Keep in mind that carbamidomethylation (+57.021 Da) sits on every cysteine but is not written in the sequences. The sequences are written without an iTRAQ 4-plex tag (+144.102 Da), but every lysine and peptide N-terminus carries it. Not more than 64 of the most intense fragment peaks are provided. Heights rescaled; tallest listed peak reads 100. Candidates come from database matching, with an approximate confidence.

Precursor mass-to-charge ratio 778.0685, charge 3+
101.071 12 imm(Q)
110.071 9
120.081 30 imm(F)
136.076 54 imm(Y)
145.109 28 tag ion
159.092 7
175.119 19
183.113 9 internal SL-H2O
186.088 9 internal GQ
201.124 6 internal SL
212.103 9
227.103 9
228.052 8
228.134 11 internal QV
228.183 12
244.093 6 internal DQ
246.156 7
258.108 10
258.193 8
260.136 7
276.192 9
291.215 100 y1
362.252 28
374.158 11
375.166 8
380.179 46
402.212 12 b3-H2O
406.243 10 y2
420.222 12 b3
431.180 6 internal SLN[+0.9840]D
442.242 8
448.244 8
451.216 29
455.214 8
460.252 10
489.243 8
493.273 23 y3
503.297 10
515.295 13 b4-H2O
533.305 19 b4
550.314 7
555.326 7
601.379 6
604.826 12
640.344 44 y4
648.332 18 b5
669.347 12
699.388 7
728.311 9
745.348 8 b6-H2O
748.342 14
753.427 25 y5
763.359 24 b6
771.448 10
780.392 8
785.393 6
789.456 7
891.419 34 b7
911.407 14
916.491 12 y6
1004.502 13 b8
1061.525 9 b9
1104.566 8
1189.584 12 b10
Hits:
* STSLN[+0.9840]DQLGQVQYIFSDK (prob. 0.99)
PTMs: deamidation on N5; Molecular formula: C97[13C]6H162N24[15N]2O35; Monoisotopic mass: 2331.1838 Da; Mass error: -0.1 ppm; Bonds covered: 14 of 17; Protein: Phospholipid-transporting ATPase IK (Atp8b3, Q6UQ17); Location: 391-408; Organism: Mus musculus; Neutral mass: 2331.184 Da; Stretches of unproven order: S1-S3, V11-Q12

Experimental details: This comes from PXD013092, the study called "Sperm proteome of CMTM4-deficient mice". Sample species: Mus musculus. Recorded for this sample: material: sperm; itraq mix: Cmtm4 knockout and wild type. Digestion: trypsin. The mass spectrometer was Q Exactive.